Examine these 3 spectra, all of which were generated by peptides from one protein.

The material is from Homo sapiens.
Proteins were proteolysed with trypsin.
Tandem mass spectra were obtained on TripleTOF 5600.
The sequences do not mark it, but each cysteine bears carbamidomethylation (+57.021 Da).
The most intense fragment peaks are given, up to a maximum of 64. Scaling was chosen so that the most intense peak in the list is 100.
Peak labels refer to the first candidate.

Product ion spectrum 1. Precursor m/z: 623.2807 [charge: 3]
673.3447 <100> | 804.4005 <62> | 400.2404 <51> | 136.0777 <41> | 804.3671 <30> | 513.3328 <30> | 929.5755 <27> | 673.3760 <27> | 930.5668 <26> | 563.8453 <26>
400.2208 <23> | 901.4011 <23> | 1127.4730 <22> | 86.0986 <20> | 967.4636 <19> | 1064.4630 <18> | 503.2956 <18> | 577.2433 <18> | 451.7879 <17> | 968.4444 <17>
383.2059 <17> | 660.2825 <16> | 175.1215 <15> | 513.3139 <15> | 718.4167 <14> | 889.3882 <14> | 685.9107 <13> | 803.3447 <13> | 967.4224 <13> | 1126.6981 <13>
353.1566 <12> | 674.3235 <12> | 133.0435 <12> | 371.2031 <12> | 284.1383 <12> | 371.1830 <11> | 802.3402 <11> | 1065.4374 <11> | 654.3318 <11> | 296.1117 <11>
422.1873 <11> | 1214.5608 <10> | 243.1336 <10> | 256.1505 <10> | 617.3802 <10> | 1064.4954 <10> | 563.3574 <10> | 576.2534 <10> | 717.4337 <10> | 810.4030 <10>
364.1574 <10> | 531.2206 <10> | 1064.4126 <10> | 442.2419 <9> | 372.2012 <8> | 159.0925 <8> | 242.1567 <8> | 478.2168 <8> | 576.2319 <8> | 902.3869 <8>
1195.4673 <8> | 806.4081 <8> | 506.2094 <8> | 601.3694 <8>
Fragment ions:
175.1215,y1 +R
400.2404,y3 +PQ
513.3139,y4 +L
673.3447,y5 +C
804.4005,y6 +M
967.4636,y7 +Y
1127.4730,y8 +C
242.1567,b2 +LQ
371.2031,b3 +E
654.3318,b5 +PW
901.4011,b7 +SC
1064.4630,b8 +Y
1195.4673,b9 +M
383.2059,y3-17
86.0986,imm(L/I)
133.0435,imm(C(cam))
136.0777,imm(Y)
159.0925,imm(W)
Candidates, best first:
1. LQEPWSCYMCLPQR (almost certain)

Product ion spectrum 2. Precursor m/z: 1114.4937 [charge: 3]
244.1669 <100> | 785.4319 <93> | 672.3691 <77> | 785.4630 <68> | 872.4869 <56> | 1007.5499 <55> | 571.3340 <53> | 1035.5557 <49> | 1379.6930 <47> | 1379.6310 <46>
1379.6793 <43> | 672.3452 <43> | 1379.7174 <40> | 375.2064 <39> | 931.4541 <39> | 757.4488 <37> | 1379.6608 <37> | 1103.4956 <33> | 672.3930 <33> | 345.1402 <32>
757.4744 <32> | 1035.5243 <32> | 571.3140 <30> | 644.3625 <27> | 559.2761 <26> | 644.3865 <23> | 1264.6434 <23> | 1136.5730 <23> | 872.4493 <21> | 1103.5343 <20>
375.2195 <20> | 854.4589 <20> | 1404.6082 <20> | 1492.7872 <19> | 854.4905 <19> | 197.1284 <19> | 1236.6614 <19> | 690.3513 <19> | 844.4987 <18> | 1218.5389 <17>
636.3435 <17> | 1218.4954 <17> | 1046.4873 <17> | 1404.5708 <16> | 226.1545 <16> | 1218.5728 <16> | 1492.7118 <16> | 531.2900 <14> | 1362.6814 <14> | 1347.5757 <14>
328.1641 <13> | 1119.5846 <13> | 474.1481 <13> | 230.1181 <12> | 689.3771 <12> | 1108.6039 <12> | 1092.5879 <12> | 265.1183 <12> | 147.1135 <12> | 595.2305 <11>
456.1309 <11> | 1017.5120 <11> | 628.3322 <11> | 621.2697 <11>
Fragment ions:
147.1135,y1 +K
244.1669,y2 +P
375.2064,y3 +M
571.3340,y5 +PV
931.4541,y9
1046.4873,y10 +D
1103.4956,y11 +G
1218.5389,y12 +D
1347.5757,y13 +E
1404.6082,y14 +G
559.2761,b5
672.3691,b6 +L
785.4630,b7 +L
872.4869,b8 +S
1035.5557,b9 +Y
1136.5730,b10 +T
1264.6434,b11 +Q
1379.6793,b12 +D
690.3513,b12^2
1492.7872,b13 +L
226.1545,y2-18
854.4589,b8-18
1119.5846,b10-17
531.2900,a5
1007.5499,a9
1108.6039,a10
1236.6614,a11
197.1284,internal-PV
265.1183,internal-YT
345.1402,internal-TQD
Candidates, best first:
1. REVSSLLSYTQDLTGDGDGEDGDGSDTPVMPK (almost certain)

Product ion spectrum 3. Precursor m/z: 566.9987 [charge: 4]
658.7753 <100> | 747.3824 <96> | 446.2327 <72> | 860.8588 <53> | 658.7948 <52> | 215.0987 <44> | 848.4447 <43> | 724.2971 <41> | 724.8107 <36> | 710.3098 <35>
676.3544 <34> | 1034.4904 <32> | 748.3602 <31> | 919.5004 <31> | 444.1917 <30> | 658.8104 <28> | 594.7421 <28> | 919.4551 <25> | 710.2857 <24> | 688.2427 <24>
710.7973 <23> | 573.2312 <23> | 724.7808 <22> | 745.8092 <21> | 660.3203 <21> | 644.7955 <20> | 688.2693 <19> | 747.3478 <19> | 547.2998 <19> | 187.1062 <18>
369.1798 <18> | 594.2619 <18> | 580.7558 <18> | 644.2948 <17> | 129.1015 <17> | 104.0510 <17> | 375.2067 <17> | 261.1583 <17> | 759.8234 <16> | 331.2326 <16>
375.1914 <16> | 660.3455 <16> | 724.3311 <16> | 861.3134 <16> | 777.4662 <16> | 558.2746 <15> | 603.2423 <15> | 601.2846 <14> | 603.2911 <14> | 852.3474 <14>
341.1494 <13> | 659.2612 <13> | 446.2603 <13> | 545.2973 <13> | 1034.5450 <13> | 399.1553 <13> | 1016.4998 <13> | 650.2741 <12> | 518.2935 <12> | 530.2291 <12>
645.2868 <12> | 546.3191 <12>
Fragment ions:
261.1583,y2 +NK
375.1914,y3 +N
446.2327,y4 +A
545.2973,y5 +V
660.3203,y6 +D
444.1917,b4
573.2312,b5 +E
688.2427,b6 +D
530.2291,b9^2 +QSR
594.7421,b10^2 +E
658.7753,b11^2 +Q
724.2971,b12^2 +M
759.8234,b13^2 +A
860.8588,b15^2 +SD
129.1015,y1-18
650.2741,b11-17^2
852.3474,b15-17^2
104.0510,imm(M)
Candidates, best first:
1. DRGDEDQSREQMASDVANNK (almost certain)

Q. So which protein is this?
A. DNA (cytosine-5)-methyltransferase 3B (DNMT3B, Q9UBC3).

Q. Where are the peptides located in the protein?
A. REVSSLLSYTQDLTGDGDGEDGDGSDTPVMPK (58-89), DRGDEDQSREQMASDVANNK (409-428), LQEPWSCYMCLPQR (518-531).

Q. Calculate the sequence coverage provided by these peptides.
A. The sequence coverage is 66 of 853 residues, equal to 8%.